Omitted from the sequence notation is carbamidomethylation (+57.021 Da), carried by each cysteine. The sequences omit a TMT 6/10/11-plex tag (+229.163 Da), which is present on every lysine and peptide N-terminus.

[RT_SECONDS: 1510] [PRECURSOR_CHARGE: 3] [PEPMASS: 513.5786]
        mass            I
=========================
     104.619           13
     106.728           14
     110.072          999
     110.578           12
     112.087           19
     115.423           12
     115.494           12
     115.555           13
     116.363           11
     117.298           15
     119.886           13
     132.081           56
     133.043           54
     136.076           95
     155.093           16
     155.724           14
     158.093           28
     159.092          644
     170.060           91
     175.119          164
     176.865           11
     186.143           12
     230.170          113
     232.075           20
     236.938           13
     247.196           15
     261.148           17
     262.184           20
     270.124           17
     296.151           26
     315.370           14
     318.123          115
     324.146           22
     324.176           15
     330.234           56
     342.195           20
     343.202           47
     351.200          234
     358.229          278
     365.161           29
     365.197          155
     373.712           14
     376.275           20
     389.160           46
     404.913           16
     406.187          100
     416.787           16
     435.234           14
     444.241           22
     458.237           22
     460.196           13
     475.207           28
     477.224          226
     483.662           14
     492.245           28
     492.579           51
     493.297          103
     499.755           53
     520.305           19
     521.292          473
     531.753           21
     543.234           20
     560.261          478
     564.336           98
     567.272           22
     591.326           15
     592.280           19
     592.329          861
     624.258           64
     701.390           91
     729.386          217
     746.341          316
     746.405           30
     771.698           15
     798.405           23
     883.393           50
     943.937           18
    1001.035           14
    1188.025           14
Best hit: QYAHWM(+15.99)AACR - near certain
PTMs: oxidation on M6
Formula: C64[13C]4H100N19[15N]O17S2
Calculated monoisotopic mass: 1537.7121 Da
Mass error: +1.2 ppm
Share of listed intensity explained: 83%
Bond coverage: 8 of 9
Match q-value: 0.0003
Protein: FERM domain containing kindlin 2 (Fermt2, A0A8I6G699)
Residues: 710-719
Precursor neutral mass: 1537.714 Da
Annotated peaks: 110.07 is Imm-H, 112.09 is Imm-R-NH3, 133.04 is Imm-C(cam), 136.08 is Imm-Y, 158.09 is y1-NH3, 159.09 is Imm-W, 175.12 is y1, 230.17 is tag ion, 232.08 is int. AC, 296.15 is int. HW-CO, 318.12 is y2-NH3, 324.15 is int. HW, 330.23 is a1, 358.23 is b1, 365.20 is b4(2+), 389.16 is y3-NH3, 406.19 is y3, 458.24 is b5(2+), 460.20 is y4-NH3, 477.22 is y4, 492.25 is parent-CH4SO(3+), 493.30 is a2, 521.29 is b2, 531.75 is b6(2+), 560.26 is y5-CH4SO, 564.34 is a3, 567.27 is b7(2+), 592.33 is b3, 624.26 is y5, 701.39 is a4, 729.39 is b4, 746.34 is y6-CH4SO, 883.39 is y7-CH4SO

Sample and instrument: The sample was obtained from Rattus norvegicus. Digestion: trypsin. Mass spectrometer: Q Exactive. Fragmentation method: HCD.